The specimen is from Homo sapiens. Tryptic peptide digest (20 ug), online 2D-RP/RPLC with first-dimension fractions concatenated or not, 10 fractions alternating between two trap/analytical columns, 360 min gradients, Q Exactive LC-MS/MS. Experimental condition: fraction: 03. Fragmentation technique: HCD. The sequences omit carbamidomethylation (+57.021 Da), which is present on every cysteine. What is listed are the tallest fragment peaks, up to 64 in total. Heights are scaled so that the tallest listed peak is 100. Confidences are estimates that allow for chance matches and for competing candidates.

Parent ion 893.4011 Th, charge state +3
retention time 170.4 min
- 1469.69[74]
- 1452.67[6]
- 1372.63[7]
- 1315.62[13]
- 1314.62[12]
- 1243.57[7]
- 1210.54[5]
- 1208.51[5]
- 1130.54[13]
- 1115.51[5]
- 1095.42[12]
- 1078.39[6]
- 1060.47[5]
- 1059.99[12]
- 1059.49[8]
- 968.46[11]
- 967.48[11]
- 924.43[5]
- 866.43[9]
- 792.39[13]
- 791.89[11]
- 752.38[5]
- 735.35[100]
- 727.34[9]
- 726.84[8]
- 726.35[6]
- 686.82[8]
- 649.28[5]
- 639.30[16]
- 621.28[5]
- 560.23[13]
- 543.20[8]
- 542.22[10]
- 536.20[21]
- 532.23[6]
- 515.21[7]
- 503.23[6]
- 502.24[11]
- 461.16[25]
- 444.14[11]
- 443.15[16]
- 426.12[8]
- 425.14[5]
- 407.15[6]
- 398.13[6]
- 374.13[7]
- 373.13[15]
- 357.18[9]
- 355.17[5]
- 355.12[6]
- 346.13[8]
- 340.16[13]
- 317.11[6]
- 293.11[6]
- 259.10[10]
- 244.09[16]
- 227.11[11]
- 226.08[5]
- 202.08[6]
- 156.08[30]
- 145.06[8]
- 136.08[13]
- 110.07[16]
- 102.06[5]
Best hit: SGNSDVYENEIPGGQYTNLHFQAH with an M+1 precursor [highly likely]
Chemical formula: C116H165N33O41
Share of listed intensity explained: 88%
Bonds covered: 18 of 23
Organism: Homo sapiens
Peak labels:
| m/z | ion |
|---|---|
| 156.08 | y1+ |
| 227.11 | y2+ |
| 355.17 | y3+ |
| 502.24 | y4+ |
| 639.30 | y5+ |
| 752.38 | y6+ |
| 866.43 | y7+ |
| 967.48 | y8+ |
| 1130.54 | y9+ |
| 1315.62 | y11+ |
| 1372.63 | y12+ |
| 686.82 | y12++ |
| 1469.69 | y13+ |
| 735.35 | y13++ |
| 791.89 | y14++ |
| 1059.49 | y18++ |
| 145.06 | b2+ |
| 259.10 | b3+ |
| 346.13 | b4+ |
| 461.16 | b5+ |
| 560.23 | b6+ |
| 1095.42 | b10+ |
| 1208.51 | b11+ |
| 621.28 | y10-NH3++ |
| 1452.67 | y13-NH3+ |
| 726.35 | y13-H2O++ |
| 726.84 | y13-NH3++ |
| 443.15 | b5-H2O+ |
| 444.14 | b5-NH3+ |
| 542.22 | b6-H2O+ |
| 543.20 | b6-NH3+ |
| 1078.39 | b10-NH3+ |
| 532.23 | a6+ |
| 202.08 | int(NS) |
| 226.08 | int(EN-H2O) |
| 244.09 | int(EN) |
| 293.11 | int(YE) |
| 317.11 | int(NSD) |
| 340.16 | int(PGGQ) |
| 355.12 | int(ENE-H2O) |
| 357.18 | int(NEI) |
| 373.13 | int(ENE) |
| 407.15 | int(YEN) |
| 536.20 | int(YENE) |
| 102.06 | E immonium |
| 110.07 | H immonium |
| 136.08 | Y immonium |
| 727.34 | y13-NH3++ M+1 |
| 792.39 | y14++ M+1 |
| 1059.99 | y18++ M+1 |